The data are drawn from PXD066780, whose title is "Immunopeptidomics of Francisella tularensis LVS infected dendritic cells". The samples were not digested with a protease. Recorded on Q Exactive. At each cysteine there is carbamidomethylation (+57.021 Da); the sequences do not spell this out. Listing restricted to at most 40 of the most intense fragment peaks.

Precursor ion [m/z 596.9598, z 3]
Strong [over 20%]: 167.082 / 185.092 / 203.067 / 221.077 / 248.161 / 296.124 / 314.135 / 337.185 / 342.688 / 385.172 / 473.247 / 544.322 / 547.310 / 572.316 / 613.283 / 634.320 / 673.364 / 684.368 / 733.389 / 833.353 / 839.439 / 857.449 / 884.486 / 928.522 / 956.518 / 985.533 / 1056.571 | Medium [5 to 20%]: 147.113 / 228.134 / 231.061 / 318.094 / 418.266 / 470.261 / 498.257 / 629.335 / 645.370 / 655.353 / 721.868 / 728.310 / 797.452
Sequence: TRSQVTPSVPSEALDDS
Certainty: 90%
Mods: none | Elemental formula: C73H121N21O31 | Monoisotopic mass: 1787.8537 Da | Share of listed intensity explained: 61% | Bonds covered: 6 of 16 | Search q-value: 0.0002 | Stretches of unproven order: T1-Q4, P7-S8, P10-D15, D16-S17
Peaks accounted for: [(203.067, "y2-H2O"), (221.077, "y2"), (296.124, "internal-PSE-H2O"), (314.135, "internal-PSE"), (318.094, "y3-H2O"), (337.185, "b6^2"), (385.172, "internal-PSEA"), (473.247, "b4"), (498.257, "internal-PSEAL"), (544.322, "a5"), (572.316, "b5"), (613.283, "internal-PSEALD"), (645.370, "a6"), (655.353, "b6-H2O"), (673.364, "b6"), (833.353, "y8"), (839.439, "b8-H2O"), (857.449, "b8"), (928.522, "a9"), (956.518, "b9")]